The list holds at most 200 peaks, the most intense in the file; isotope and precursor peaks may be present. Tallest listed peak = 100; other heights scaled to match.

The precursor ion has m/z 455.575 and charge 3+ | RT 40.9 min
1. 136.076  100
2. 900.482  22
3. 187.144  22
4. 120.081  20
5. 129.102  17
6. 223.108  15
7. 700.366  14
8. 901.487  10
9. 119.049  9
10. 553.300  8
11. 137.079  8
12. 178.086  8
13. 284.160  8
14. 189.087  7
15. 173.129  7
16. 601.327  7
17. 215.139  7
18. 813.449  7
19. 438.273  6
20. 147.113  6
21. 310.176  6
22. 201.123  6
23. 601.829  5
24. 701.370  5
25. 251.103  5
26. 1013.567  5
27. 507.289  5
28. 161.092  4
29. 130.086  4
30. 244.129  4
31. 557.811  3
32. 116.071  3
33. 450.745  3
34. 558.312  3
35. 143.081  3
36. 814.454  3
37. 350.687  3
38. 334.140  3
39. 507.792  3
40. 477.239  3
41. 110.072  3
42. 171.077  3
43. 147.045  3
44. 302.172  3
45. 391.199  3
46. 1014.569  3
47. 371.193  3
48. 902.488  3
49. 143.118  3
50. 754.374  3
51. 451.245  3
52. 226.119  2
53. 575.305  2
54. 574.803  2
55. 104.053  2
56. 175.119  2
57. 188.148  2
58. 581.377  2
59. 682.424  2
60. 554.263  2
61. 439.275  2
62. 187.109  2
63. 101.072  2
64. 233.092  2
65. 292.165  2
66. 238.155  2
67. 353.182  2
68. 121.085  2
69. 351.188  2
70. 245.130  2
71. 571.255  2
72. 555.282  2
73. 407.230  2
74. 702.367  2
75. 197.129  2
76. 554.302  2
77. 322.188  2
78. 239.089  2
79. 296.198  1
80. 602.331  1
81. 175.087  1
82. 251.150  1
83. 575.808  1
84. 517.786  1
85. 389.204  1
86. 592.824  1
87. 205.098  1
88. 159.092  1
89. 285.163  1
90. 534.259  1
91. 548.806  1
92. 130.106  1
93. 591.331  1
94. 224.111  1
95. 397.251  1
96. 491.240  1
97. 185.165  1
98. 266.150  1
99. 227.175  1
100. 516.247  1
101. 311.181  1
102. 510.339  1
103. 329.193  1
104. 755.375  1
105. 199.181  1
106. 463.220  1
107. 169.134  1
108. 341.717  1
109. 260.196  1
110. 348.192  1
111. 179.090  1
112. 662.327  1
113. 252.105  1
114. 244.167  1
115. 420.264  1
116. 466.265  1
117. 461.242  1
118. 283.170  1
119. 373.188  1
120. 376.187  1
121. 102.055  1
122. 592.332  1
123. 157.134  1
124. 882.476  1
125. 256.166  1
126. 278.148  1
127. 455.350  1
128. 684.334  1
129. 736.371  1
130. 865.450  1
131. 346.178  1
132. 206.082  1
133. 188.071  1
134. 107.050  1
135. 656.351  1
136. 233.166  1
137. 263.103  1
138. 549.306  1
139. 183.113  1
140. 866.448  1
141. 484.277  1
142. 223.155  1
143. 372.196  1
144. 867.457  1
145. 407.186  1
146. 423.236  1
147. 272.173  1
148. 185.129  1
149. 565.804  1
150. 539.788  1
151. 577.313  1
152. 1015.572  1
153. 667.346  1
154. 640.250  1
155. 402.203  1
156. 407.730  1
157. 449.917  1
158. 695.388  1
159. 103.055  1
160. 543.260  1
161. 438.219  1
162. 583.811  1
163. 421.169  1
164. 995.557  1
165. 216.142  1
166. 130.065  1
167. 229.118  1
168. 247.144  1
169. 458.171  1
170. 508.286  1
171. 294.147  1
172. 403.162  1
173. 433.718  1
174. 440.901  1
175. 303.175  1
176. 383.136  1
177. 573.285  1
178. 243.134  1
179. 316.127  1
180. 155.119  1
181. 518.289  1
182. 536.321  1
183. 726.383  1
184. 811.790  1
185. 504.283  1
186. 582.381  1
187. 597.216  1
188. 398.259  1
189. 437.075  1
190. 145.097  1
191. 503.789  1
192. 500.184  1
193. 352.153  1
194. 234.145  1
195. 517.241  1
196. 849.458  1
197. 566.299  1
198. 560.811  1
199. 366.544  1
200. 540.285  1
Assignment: YSTLSLFDKYK [confident]
Mods: none | Elemental formula: C65H97N13O19 | Protein: Protein PRRC2B (PRRC2B, Q5JSZ5) | Organism: Homo sapiens | Order not fixed by the main ion series: none
Assignments: 120.081: immonium F | 121.085: immonium F isotope | 129.102: y(1)-H2O | 130.086: y(1)-NH3 | 130.106: y(1)-H2O isotope | 136.076: immonium Y | 137.079: immonium Y isotope | 147.113: y(1) | 161.092: int ST-CO | 171.077: int ST-H2O | 173.129: int LS-CO | 183.113: int LS-H2O | 187.144: int TL-CO | 188.148: int TL-CO isotope | 189.087: int ST | 197.129: int TL-H2O | 201.123: int LS | 215.139: int TL | 216.142: int TL isotope | 223.108: a(2) | 224.111: a(2) isotope | 233.092: b(2)-H2O | 244.129: int DK | 251.103: b(2) | 252.105: b(2) isotope | 263.103: int FD | 284.160: int STL-H2O | 285.163: int STL-H2O isotope | 292.165: y(2)-H2O | 302.172: int STL | 303.175: int STL isotope | 310.176: y(2) | 311.181: y(2) isotope | 334.140: b(3)-H2O | 348.192: int SLF | 350.687: y(5)++ | 351.188: y(5)++ isotope | 352.153: b(3) | 376.187: int LFD | 389.204: int STLS | 391.199: int FDK | 407.230: y(6)++ | 407.730: y(6)++ isotope | 420.264: y(3)-H2O | 438.273: y(3) | 439.275: y(3) isotope | 450.745: y(7)++ | 451.245: y(7)++ isotope | 463.220: int SLFD | 504.283: int LFDK | 507.289: y(8)++ | 507.792: y(8)++ isotope | 534.259: b(5)-H2O | 548.806: y(9)-H2O++ | 549.306: y(9)-H2O++ isotope | 553.300: y(4) | 554.263: int FDKY | 554.302: y(4) isotope | 557.811: y(9)++ | 558.312: y(9)++ isotope | 601.327: y(10)++ | 601.829: y(10)++ isotope | 602.331: y(10)++ 2nd isotope | 700.366: y(5) | 701.370: y(5) isotope | 702.367: y(5) 2nd isotope | 813.449: y(6) | 814.454: y(6) isotope | 882.476: y(7)-H2O | 900.482: y(7) | 901.487: y(7) isotope | 902.488: y(7) 2nd isotope | 995.557: y(8)-H2O | 1013.567: y(8) | 1014.569: y(8) isotope | 1015.572: y(8) 2nd isotope

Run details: Sample source (organism): Homo sapiens. Digestion: trypsin. The experiment used HCD for fragmentation.